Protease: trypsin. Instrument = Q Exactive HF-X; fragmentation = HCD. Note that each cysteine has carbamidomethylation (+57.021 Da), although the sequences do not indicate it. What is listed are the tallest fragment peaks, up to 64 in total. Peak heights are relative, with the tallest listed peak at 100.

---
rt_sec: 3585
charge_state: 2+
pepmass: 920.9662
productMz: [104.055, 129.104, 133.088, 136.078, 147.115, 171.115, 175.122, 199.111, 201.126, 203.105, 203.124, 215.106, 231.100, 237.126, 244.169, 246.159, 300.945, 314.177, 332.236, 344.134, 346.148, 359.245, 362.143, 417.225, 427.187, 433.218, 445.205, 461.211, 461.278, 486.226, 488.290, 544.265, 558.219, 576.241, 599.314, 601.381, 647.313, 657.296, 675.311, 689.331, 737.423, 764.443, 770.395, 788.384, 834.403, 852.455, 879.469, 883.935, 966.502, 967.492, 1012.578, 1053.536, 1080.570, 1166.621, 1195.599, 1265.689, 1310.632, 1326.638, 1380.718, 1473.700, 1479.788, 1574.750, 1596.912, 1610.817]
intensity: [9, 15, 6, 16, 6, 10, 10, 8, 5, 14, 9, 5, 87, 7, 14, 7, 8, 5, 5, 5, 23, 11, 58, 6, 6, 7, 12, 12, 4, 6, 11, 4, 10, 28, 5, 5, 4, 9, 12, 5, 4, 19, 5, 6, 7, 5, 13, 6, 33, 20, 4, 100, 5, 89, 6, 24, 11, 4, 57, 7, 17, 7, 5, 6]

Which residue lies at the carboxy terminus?
That is arginine (R).

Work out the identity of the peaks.
ion	m/z
y9	1053.536
y10	1166.621
b2	231.100
b3	362.143
y12	1380.718
y8	966.502
b5	576.241
y11	1265.689
internal MVD	346.148
y6	764.443
y13	1479.788
immonium Y	136.078
a2	203.105
y7	879.469
b6	675.311
b4	461.211
y4	488.290
y3	359.245
y1	175.122
immonium M	104.055
b6-H2O	657.296
a4	433.218
y2	246.159
y14	1610.817
internal LS	201.126
internal VD	215.106
b3-H2O	344.134
internal VDV	314.177
a6	647.313

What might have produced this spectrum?
TEMVDVLSSDYIELAR, confident

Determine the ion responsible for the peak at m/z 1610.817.
Assignment for m/z 1610.817: y14, i.e. the last 14 residues (MVDVLSSDYIELAR), charge 1+.